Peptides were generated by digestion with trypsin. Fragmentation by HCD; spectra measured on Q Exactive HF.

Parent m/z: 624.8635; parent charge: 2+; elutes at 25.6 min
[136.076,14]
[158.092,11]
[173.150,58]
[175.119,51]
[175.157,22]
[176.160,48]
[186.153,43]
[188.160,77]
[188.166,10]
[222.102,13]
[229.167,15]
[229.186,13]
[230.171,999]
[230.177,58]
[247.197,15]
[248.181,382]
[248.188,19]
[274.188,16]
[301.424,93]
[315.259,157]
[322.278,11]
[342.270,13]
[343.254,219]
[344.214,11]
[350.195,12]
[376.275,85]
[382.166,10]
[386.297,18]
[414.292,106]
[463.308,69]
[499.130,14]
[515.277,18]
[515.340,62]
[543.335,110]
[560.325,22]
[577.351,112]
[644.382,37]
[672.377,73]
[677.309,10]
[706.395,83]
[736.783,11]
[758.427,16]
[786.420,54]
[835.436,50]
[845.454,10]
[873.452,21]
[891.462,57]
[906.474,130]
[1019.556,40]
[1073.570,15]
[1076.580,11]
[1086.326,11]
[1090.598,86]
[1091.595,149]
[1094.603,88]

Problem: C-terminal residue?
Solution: K = lysine.

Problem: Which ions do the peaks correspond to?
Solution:
y1 +K[TMT6plex]: 376.275
y2 +S: 463.308
y3 +N: 577.351
y4 +E: 706.395
y5 +E: 835.436
y6 +A: 906.474
b1 +[TMT6plex]-L: 343.254
b2 +A: 414.292
b3 +E: 543.335
b4 +E: 672.377
b5 +N: 786.420
b6 +S: 873.452
y3-NH3: 560.325
a1: 315.259
a2: 386.297
a3: 515.340
a4: 644.382
a5: 758.427
a6: 845.454
intact tag: 230.171

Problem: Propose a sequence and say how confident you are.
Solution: [TMT6plex]-LAEENSK[TMT6plex]
Reliability: firm, 99%

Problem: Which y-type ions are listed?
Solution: y1, y2, y3, y4, y5 and y6.

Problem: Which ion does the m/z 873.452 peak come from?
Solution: The signal at m/z 873.452 is annotated b6: the first 6 residues (LAEENS), charge 1+.